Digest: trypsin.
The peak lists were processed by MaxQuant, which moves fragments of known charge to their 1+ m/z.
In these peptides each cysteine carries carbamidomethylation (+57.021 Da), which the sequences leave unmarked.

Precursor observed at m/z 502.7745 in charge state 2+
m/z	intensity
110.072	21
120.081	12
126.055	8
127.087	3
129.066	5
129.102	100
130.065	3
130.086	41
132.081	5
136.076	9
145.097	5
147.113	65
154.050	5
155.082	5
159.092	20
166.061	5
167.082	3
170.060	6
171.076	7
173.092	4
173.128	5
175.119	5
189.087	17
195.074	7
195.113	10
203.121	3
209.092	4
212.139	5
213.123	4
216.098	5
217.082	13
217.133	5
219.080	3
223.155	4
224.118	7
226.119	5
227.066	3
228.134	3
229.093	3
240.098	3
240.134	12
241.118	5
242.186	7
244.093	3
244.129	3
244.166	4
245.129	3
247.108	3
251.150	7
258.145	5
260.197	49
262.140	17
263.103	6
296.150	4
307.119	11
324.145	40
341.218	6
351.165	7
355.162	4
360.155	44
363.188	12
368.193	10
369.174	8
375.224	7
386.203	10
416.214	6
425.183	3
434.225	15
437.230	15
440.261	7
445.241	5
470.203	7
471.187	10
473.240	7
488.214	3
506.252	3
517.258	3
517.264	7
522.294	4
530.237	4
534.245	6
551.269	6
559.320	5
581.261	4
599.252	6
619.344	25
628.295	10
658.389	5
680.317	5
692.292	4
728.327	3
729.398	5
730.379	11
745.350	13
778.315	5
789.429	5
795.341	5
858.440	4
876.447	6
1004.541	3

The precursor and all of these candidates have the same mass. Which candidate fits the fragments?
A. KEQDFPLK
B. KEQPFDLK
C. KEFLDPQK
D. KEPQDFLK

B, which is KEQPFDLK. Ion matches (b and y): 8 for A, 10 for B, 6 for C and 7 for D.

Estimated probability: 0.99
Assignments: y1 = 147.113 | y2 = 260.197 | y3 = 375.224 | y4 = 522.294 | y5 = 619.344 | y7 = 876.447 | b2 = 258.145 | b3 = 386.203 | b6 = 745.350 | b7 = 858.440 | y1-H2O = 129.102 | y1-NH3 = 130.086 | y2-H2O = 242.186 | y6-H2O = 729.398 | y6-NH3 = 730.379 | b2-H2O = 240.134 | b2-NH3 = 241.118 | b3-H2O = 368.193 | b3-NH3 = 369.174 | b6-NH3 = 728.327 | precursor = 1004.541 | int. EQP = 355.162 | int. PFD = 360.155 | int. PFDL = 473.240 | int. QPFD = 488.214 | imm F = 120.081